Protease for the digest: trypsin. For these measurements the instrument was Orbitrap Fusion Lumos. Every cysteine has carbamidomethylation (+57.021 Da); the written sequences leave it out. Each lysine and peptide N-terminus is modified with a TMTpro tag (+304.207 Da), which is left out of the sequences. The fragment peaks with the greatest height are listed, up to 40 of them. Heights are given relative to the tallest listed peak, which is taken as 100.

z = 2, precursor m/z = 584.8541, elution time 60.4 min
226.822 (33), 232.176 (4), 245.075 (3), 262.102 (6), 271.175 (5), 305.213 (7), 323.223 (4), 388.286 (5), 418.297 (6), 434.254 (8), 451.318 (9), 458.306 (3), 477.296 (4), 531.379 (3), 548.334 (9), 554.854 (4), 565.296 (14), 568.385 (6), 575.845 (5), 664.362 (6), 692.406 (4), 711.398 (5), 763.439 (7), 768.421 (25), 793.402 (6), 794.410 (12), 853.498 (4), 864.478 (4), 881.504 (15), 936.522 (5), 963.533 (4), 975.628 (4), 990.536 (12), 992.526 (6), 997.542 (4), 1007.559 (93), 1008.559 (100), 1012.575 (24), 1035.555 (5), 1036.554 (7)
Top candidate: TAAYGLLR, 0.99
Formula: C47[13C]7H90N12[15N]2O14
Calculated monoisotopic mass: 1167.6936 Da
Precursor mass error: -0.0 ppm
Share of listed intensity explained: 18%
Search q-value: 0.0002
Stretches of unproven order: L7-R8
Peak assignments: 271.175 y2-NH3+, 305.213 tag ion, 458.306 y4+, 477.296 b2+, 548.334 b3+, 575.845 p-H2O++, 692.406 y6+, 711.398 b4+, 763.439 y7+, 768.421 b5+, 881.504 b6+